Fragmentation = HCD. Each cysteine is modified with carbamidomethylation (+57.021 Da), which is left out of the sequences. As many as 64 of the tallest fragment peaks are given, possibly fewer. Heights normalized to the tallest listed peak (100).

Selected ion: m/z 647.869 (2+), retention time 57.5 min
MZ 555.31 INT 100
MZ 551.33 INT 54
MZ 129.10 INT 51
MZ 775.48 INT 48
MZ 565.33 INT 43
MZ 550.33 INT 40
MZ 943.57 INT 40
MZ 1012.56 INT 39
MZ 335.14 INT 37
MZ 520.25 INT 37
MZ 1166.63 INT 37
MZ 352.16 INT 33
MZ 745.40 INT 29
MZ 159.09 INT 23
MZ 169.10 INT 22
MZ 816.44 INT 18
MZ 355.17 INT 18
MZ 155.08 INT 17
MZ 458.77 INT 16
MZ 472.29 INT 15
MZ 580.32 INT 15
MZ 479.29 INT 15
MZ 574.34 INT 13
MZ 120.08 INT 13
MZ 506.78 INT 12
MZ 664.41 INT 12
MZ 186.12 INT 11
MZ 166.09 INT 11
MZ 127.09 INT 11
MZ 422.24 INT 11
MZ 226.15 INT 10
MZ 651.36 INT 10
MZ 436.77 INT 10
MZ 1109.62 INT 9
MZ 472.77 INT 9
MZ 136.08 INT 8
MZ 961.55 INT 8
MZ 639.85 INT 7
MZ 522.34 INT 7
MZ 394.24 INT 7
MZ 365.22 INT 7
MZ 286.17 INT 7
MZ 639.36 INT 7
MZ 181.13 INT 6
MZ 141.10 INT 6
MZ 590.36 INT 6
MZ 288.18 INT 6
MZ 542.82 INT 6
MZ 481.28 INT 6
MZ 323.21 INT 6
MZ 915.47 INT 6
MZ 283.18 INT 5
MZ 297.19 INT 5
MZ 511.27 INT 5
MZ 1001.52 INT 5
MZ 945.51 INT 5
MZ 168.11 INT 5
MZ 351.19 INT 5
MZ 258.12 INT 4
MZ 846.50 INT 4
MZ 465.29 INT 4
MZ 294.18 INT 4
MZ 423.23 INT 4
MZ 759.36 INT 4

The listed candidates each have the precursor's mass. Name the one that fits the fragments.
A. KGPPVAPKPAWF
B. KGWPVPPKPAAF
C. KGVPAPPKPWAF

Answer: A, KGPPVAPKPAWF.

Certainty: almost certain
Marked peaks: 120.08: immonium F | 127.09: int. GP-CO | 155.08: int. GP | 159.09: immonium W | 166.09: y1 | 168.11: b2-H2O | 169.10: b2-NH3 | 186.12: b2 | 226.15: int. PK | 258.12: int. AW | 283.18: b3 | 297.19: int. APK | 323.21: int. PKP | 352.16: y2 | 355.17: int. PAW | 365.22: int. PPVA | 394.24: int. APKP | 436.77: b9++ | 472.29: b10++ | 479.29: b5 | 506.78: y9++ | 520.25: y4 | 522.34: a6 | 550.33: b6 | 555.31: y10++ | 565.33: b11++ | 580.32: int. PKPAW | 639.36: p-NH3++ | 745.40: y6 | 775.48: b8 | 816.44: y7 | 943.57: b10 | 1012.56: y9 | 1109.62: y10 | 1166.63: y11